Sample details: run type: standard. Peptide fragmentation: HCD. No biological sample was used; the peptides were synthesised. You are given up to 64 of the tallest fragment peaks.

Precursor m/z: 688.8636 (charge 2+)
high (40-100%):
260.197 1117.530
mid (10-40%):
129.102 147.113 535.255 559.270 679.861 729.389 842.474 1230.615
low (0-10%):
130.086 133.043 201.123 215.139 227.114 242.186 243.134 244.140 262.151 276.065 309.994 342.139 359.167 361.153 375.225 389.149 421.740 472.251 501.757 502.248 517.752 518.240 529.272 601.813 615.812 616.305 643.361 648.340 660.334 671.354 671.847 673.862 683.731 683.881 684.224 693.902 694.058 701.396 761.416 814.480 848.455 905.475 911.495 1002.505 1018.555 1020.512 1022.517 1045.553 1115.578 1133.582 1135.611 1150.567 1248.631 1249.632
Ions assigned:
1117.530  b(10)
260.197  y(2)
147.113  y(1)
842.474  b(8)
1230.615  b(11)
729.389  b(7)
129.102  y(1)-H2O
535.255  y(4)
679.861  precursor-H2O^2+
559.270  b(10)^2+
130.086  y(1)-NH3
276.065  internal C[Carbamidomethyl]D
648.340  y(5)
375.225  y(3)
389.149  internal IC[Carbamidomethyl]D
359.167  b(3)
1002.505  b(9)
616.305  b(6)
1133.582  y(10)
242.186  y(2)-H2O
1018.555  y(9)
814.480  a(8)
421.740  b(8)^2+
905.475  y(8)
227.114  b(2)-NH3
244.140  b(2)
701.396  a(7)
342.139  b(3)-NH3
472.251  b(4)
761.416  y(6)
1115.578  y(10)-H2O
848.455  y(7)
133.043  imm C(cam)
201.123  internal SI
529.272  b(5)
615.812  b(11)^2+
501.757  b(9)^2+
Interpretation: SRDLGSIIC[Carbamidomethyl]DIK
P(correct): 0.99
Formula: C57H101N17O20S
Theoretical neutral mass: 1375.7129 Da
Bonds covered: 10 of 11